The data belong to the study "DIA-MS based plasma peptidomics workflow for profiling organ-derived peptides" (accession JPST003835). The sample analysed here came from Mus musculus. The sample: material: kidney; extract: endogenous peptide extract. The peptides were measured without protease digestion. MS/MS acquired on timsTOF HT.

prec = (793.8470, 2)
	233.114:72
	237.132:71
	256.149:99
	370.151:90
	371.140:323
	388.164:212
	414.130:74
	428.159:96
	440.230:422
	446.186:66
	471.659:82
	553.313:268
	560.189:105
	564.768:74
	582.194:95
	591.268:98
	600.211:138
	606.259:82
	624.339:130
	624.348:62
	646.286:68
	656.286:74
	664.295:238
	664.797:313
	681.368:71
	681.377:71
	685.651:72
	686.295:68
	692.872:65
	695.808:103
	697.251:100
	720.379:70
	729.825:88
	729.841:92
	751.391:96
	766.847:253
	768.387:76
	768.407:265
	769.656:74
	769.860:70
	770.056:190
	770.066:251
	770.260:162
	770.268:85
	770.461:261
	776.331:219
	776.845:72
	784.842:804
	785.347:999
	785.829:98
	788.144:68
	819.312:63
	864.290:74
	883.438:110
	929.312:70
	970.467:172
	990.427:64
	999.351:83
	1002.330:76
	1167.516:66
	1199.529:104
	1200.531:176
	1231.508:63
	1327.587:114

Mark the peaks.
370.15 (b3-H2O), 371.14 (b3-NH3), 388.16 (b3), 428.16 (b4-NH3), 440.23 (y4), 553.31 (y5), 591.27 (y13-H2O^2), 600.21 (b6-NH3), 624.35 (y6), 664.30 (y14^2), 664.80 (y14^2+i), 681.37 (y7), 729.83 (y15^2), 768.41 (y8), 784.84 (p-H2O^2), 785.35 (p-NH3^2), 883.44 (y9), 970.47 (y10), 1199.53 (y13), 1327.59 (y14)

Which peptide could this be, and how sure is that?
QMQGGDSDSGALGQHV
Certainty: confident, 99%